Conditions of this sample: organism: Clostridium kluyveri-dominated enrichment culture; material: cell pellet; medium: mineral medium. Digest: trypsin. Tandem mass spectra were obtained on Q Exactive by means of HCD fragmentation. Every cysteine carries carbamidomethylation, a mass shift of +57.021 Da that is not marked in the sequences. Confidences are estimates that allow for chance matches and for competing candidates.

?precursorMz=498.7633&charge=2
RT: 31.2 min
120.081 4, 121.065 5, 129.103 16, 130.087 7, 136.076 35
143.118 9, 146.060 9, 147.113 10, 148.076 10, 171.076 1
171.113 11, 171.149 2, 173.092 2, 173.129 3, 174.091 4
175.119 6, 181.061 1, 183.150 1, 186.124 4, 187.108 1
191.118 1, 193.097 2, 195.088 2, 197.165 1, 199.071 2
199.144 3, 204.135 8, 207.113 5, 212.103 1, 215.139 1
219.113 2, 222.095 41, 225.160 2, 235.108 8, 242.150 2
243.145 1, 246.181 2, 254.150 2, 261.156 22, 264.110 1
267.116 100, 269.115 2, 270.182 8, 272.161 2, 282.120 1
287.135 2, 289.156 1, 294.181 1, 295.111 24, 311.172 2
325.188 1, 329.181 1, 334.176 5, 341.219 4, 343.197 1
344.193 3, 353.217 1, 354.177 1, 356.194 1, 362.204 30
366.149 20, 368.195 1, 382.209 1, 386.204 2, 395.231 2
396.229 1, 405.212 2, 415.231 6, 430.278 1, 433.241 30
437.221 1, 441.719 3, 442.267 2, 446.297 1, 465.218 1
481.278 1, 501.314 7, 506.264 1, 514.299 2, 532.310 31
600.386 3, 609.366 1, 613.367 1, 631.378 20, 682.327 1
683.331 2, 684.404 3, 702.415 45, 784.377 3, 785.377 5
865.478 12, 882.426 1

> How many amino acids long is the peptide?
10 residues in total.

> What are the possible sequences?
MYAVVATGGK (confidence 99%)

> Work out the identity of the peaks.
* 267.116 = a2
* 702.415 = y8
* 136.076 = immonium Y
* 532.310 = y6
* 362.204 = y4
* 433.241 = y5
* 295.111 = b2
* 261.156 = y3
* 366.149 = b3
* 631.378 = y7
* 129.103 = y1-H2O
* 865.478 = y9
* 171.113 = AV internal
* 147.113 = y1
* 143.118 = AV-CO internal
* 204.135 = y2
* 270.182 = AVV internal
* 235.108 = YA internal
* 130.087 = y1-NH3
* 415.231 = y5-H2O
* 207.113 = YA-CO internal
* 334.176 = YAV internal
* 341.219 = AVVA internal
* 186.124 = y2-H2O
* 344.193 = y4-H2O
* 684.404 = y8-H2O
* 199.144 = VV internal
* 514.299 = y6-H2O
* 254.150 = VAT-H2O internal
* 171.149 = VV-CO internal
* 173.092 = AT internal
* 287.135 = ATGG internal
* 272.161 = VAT internal
* 613.367 = y7-H2O
* 187.108 = y2-NH3
* 243.145 = y3-H2O
* 343.197 = y8-NH3++
* 329.181 = VATG internal
* 465.218 = b4
* 437.221 = a4

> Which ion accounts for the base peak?
m/z 267.116 = a2; the first 2 residues (MY), charge 1+, minus CO.